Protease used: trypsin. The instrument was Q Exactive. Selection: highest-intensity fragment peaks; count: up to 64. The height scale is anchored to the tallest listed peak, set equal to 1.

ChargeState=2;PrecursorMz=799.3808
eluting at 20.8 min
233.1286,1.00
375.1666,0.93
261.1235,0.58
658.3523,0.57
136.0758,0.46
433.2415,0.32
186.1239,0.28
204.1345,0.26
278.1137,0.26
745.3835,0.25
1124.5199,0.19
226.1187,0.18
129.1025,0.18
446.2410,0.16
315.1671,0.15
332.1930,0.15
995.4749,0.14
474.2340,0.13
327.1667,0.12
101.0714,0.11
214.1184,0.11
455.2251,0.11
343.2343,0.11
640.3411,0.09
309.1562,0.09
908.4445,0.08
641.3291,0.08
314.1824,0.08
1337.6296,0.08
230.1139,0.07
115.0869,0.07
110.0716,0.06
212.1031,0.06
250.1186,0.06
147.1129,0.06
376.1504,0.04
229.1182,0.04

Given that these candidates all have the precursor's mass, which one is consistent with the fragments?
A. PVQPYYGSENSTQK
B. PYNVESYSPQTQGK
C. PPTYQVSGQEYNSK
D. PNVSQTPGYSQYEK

Answer: B

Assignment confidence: very high, 99%
Explained peaks: y1 +K (147.11), y2 +G (204.13), y3 +Q (332.19), y4 +T (433.24), y6 +PQ (658.35), y7 +S (745.38), y8 +Y (908.44), y9 +S (995.47), y10 +E (1124.52), y12 +NV (1337.63), b2 +PY (261.12), b3 +N (375.17), b4 +V (474.23), y1-H2O (129.10), y2-H2O (186.12), y3-H2O (314.18), y3-NH3 (315.17), y6-H2O (640.34), y6-NH3 (641.33), a2 (233.13), a4 (446.24), internal QT-H2O (212.10), internal NV (214.12), internal PQ (226.12), internal VE (229.12), internal QT (230.11), internal YN-CO (250.12), internal YN (278.11), internal PQT-H2O (309.16), internal PQT (327.17), internal PQTQ (455.23), immonium Q (101.07), immonium Y (136.08)